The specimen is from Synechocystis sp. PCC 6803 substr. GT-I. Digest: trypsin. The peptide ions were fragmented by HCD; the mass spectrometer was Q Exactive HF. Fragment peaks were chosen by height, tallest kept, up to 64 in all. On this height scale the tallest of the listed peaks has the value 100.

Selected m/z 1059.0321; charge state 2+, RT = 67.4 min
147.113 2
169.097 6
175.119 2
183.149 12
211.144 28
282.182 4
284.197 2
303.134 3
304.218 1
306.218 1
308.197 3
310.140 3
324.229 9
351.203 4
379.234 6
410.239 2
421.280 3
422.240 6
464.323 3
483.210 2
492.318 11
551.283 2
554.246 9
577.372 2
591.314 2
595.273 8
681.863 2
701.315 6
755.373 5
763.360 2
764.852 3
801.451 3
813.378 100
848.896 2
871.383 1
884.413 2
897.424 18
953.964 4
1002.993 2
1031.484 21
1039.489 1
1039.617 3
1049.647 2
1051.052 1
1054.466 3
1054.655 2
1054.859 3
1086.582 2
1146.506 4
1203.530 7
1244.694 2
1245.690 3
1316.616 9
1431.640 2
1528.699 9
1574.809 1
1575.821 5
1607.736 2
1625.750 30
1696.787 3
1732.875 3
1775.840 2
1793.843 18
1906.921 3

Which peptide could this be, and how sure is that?
IPIPAPPDLGN(+0.98)FEGFEAGFK
Confidence: near certain, 99%
Alternative assignments: nothing close

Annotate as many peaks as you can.
y(15)(2+) at 813.378; y(15) at 1625.750; b(2) at 211.144; y(9) at 1031.484; y(17)(2+) at 897.424; y(17) at 1793.843; a(2) at 183.149; b(5) at 492.318; b(3) at 324.229; y(14) at 1528.699; y(12) at 1316.616; internal PPDLGN(+0.98) at 595.273; y(11) at 1203.530; internal PA at 169.097; y(4) at 422.240; internal PIPA at 379.234; y(7) at 755.373; y(3) at 351.203; internal IPA at 282.182; y(18)(2+) at 953.964; y(10) at 1146.506; y(16) at 1696.787; b(8) at 801.451; a(5) at 464.323; b(4) at 421.280; internal PPD at 310.140; y(14)(2+) at 764.852; y(18) at 1906.921; internal PIP at 308.197; y(1) at 147.113; y(13) at 1431.640; y(16)(2+) at 848.896; y(8) at 884.413; y(15)-H2O at 1607.736; y(5) at 551.283; internal PAPPDL at 591.314; b(11) at 1086.582; y(17)-H2O at 1775.840; b(3)-H2O at 306.218

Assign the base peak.
m/z 813.378 corresponds to y(15)(2+), i.e. the last 15 residues (PPDLGNFEGFEAGFK), charge 2+.

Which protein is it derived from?
Light-dependent protochlorophyllide reductase (por, Q59987), residues 157 to 176.

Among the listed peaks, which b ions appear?
b2, b3, b4, b5, b8 and b11.